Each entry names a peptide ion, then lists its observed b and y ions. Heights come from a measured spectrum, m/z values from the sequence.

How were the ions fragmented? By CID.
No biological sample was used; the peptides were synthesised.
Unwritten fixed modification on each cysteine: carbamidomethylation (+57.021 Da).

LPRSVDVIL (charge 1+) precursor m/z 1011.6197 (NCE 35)
367.245	2	b3
454.277	2	b4
553.346	2	b5
558.350	1	y5
645.382	1	y6
668.373	100	b6
767.441	15	b7
801.483	21	y7
880.525	18	b8
898.536	24	y8

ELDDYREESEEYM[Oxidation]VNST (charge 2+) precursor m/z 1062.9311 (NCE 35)
321.140	2	y3
358.161	1	b3
420.209	5	y4
473.188	3	b4
567.244	13	y5
569.238	2	b9^2
636.251	3	b5
730.308	26	y6
745.309	1	y12^2
779.813	4	b12^2
792.352	12	b6
826.841	6	y13^2
853.330	32	b13^2
859.350	16	y7
884.354	6	y14^2
902.865	40	b14^2
921.395	7	b7
941.868	6	y15^2
959.886	67	b15^2
988.393	10	y8
998.410	3	y16^2
1003.402	100	b16^2
1050.438	22	b8
1075.425	5	y9
1137.469	15	b9
1204.467	3	y10
1266.512	48	b10
1333.510	5	y11
1395.555	44	b11
1489.611	6	y12
1558.618	39	b12
1652.674	6	y13
1705.653	24	b13
1767.701	1	y14
1804.722	32	b14
1918.765	1	b15

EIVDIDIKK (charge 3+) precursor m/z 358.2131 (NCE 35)
138.108	1	y2^2
147.113	3	y1
194.650	2	y3^2
243.134	3	b2
252.163	30	y4^2
275.208	1	y2
308.705	16	y5^2
342.202	2	b3
366.219	100	y6^2
388.292	1	y3
415.753	81	y7^2
457.229	3	b4
463.763	1	b8^2
472.295	4	y8^2
503.319	3	y4
570.313	1	b5
616.403	1	y5
685.340	1	b6
731.430	1	y6
798.424	1	b7

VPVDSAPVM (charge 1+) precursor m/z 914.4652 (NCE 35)
296.197	2	b3
346.180	15	y3
411.224	14	b4
417.217	5	y4
498.256	7	b5
504.249	1	y5
569.293	100	b6
619.276	3	y6
666.346	10	b7
718.344	2	y7
765.414	59	b8
815.397	8	y8